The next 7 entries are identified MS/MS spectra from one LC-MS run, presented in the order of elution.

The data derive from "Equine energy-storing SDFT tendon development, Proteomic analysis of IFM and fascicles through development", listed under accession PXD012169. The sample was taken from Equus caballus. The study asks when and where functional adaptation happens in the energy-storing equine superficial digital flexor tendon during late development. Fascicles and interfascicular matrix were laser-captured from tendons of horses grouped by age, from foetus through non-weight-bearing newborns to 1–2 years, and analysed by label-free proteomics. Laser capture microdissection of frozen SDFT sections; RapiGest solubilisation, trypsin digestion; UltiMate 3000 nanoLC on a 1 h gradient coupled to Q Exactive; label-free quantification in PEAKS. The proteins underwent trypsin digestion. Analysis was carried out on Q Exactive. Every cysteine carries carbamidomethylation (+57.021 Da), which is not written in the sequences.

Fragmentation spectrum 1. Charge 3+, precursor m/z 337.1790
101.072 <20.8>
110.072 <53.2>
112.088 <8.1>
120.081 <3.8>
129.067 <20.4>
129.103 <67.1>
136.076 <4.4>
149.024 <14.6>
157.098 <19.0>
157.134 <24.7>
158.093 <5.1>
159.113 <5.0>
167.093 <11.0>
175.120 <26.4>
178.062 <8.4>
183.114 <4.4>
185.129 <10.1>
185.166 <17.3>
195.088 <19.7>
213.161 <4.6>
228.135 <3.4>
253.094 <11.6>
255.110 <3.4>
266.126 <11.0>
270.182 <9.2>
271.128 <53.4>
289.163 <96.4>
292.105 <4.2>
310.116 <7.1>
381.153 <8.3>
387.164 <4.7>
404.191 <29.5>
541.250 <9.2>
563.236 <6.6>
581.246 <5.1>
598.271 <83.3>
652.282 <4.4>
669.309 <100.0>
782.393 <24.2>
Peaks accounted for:
175.120: y1 +R
289.163: y2 +N
404.191: y3 +D
541.250: y4 +H
271.128: y4^2
598.271: y5 +G
669.309: y6 +A
782.393: y7 +L
129.067: b2 +AG
228.135: b3 +V
158.093: y1-17
387.164: y3-17
581.246: y5-17
652.282: y6-17
101.072: a2
129.103: int(GV-28)
157.098: int(GV)
157.134: int(LA-28)
167.093: int(GH-28)
185.129: int(LA)
185.166: int(VL-28)
195.088: int(GH)
213.161: int(VL)
253.094: int(HD)
266.126: int(AGH)
270.182: int(GVL)
310.116: int(GHD)
381.153: int(AGHD)
110.072: H immonium
112.088: R-17 immonium
Putative peptide: AGVLAGHDNR
Confidence in the match: confident, 99%
Elemental formula: C41H68N16O14 | Error: +5.0 ppm | Backbone bonds with an ion: 8 of 9 | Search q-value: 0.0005

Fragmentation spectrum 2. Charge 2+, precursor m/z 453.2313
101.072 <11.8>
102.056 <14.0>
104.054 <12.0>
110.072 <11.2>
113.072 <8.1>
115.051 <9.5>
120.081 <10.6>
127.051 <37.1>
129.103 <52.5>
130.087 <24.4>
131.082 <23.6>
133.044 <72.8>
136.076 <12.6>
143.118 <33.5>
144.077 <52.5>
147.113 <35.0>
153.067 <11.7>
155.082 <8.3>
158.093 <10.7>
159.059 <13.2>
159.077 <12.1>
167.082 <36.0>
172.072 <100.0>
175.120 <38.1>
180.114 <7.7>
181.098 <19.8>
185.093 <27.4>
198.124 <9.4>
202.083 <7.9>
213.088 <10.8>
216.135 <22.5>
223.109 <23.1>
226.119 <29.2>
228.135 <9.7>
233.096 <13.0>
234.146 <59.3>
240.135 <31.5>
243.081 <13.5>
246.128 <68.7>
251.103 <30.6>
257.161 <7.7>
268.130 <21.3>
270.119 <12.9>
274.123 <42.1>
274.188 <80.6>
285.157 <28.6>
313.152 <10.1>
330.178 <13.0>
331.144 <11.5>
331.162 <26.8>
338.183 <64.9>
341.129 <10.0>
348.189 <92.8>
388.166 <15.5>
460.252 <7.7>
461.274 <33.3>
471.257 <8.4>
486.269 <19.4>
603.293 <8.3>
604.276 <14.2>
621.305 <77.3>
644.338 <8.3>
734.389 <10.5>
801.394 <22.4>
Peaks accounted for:
147.113: y1 +K
234.146: y2 +S
348.189: y3 +N
461.274: y4 +I
621.305: y5 +C
734.389: y6 +L
172.072: b2 +NG
285.157: b3 +L
129.103: y1-18
130.087: y1-17
216.135: y2-18
330.178: y3-18
331.162: y3-17
603.293: y5-18
604.276: y5-17
268.130: b3-17
144.077: a2
257.161: a3
331.144: int(GLC)
388.166: int(CIN)
133.044: C(cam) immonium
Putative peptide: NGLCINSK
Confidence in the match: confident, 99%
Elemental formula: C36H64N12O13S | Error: +4.8 ppm | Backbone bonds with an ion: 6 of 7 | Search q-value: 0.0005 | Protein match: Fibrillin-1 (FBN1, F7CKI7) | Protein positions: 926-933 | Taxon: Equus caballus

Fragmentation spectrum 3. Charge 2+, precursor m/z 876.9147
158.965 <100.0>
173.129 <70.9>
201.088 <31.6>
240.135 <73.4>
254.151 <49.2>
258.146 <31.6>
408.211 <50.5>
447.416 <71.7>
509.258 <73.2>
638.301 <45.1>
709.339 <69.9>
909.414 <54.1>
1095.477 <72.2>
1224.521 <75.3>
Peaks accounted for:
408.211: y4
509.258: y5 +T
638.301: y6 +E
709.339: y7 +A
909.414: y9 +AE
1095.477: y11 +GE
1224.521: y12 +E
254.151: b3-18
201.088: int(EA)
240.135: int(SLG-18)
258.146: int(SLG)
Putative peptide: ASLGSLEGEAEAETSSSK
Confidence in the match: probable, 90%
Elemental formula: C70H117N19O33 | Error: +5.0 ppm | Backbone bonds with an ion: 7 of 17 | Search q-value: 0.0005

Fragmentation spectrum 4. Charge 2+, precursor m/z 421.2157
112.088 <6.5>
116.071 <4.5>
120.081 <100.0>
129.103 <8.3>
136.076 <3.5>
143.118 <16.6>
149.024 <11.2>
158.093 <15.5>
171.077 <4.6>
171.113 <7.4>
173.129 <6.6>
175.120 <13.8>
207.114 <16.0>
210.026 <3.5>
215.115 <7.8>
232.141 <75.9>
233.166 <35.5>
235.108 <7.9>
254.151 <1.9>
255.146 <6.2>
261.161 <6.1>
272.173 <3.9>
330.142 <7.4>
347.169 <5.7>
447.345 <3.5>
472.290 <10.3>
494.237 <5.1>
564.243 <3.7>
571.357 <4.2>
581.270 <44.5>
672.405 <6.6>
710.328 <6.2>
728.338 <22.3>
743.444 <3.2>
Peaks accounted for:
175.120: y1 +R
232.141: y2 +G
347.169: y3 +D
494.237: y4 +F
581.270: y5 +S
728.338: y6 +F
261.161: b2 +IF
158.093: y1-17
215.115: y2-17
330.142: y3-17
564.243: y5-17
710.328: y6-18
233.166: a2
207.114: int(FS-28)
235.108: int(FS)
112.088: R-17 immonium
120.081: F immonium
Putative peptide: IFSFDGR
Confidence in the match: confident, 99%
Elemental formula: C39H56N10O11 | Error: +4.6 ppm | Backbone bonds with an ion: 6 of 6 | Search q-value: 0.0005 | Protein match: Collagen alpha-1(XVIII) chain (COL18A1, F6XNR9) | Protein positions: 1669-1675 | Taxon: Equus caballus

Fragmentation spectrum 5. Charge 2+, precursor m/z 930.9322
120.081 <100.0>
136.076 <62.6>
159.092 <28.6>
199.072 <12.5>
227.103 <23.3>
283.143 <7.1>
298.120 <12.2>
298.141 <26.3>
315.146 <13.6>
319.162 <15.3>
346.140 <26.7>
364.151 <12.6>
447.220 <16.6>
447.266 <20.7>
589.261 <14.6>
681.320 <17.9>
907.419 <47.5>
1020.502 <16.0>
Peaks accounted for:
319.162: y3 +GDK
447.220: y4 +Q
681.320: y6 +AY
907.419: y8 +PE
1020.502: y9 +L
364.151: b3 +ESF
199.072: b2-18
346.140: b3-18
227.103: int(PE)
298.141: int(PEA)
315.146: int(WQ)
589.261: int(PEAYQ)
120.081: F immonium
136.076: Y immonium
159.092: W immonium
Putative peptide: ESFYWQLPEAYQGDK
Confidence in the match: probable, 90%
Elemental formula: C87H117N19O27 | Error: +7.1 ppm | Backbone bonds with an ion: 6 of 14 | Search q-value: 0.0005 | Protein match: Basement membrane-specific heparan sulfate proteoglycan core protein (HSPG2, F7DMY7) | Protein positions: 1415-1429 | Taxon: Equus caballus

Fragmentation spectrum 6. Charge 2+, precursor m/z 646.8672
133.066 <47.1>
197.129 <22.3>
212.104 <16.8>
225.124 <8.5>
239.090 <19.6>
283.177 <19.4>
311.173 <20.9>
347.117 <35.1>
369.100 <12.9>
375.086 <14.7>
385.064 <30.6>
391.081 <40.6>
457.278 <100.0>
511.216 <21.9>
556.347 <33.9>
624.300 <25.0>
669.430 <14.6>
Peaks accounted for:
457.278: y5
556.347: y6 +V
669.430: y7 +I
225.124: b2 +(-17.03)-QI
511.216: b5 +GDN
624.300: b6 +L
197.129: a2
212.104: int(PGG)
311.173: int(VPGG)
Putative peptide: (-17.03)-QIGDNLIVPGGVK
Confidence in the match: probable, 90%
Elemental formula: C58H97N15O18 | Error: +4.8 ppm | Backbone bonds with an ion: 5 of 12 | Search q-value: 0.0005 | Protein match: Dihydropyrimidinase like 3 (DPYSL3, A0A9L0SCI0) | Protein positions: 158-170 | Taxon: Equus caballus

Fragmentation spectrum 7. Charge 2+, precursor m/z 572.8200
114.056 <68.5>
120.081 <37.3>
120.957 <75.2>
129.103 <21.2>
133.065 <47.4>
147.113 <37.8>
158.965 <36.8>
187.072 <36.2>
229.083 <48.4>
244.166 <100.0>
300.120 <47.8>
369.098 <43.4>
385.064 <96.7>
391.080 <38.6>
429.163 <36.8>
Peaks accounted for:
147.113: y1 +K
244.166: y2 +P
114.056: b1 +(+42.01)-A
229.083: b2 +D
300.120: b3 +A
429.163: b4 +E
129.103: y1-18
187.072: int(DA)
120.081: F immonium
Putative peptide: (+42.01)-ADAEVFILPK
Confidence in the match: confident, 99%
Elemental formula: C54H85N11O16 | Error: +6.9 ppm | Backbone bonds with an ion: 6 of 9 | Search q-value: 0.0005 | Protein match: H/ACA ribonucleoprotein complex subunit DKC1 (DKC1, F7C3C0) | Protein positions: 2-11 | Taxon: Equus caballus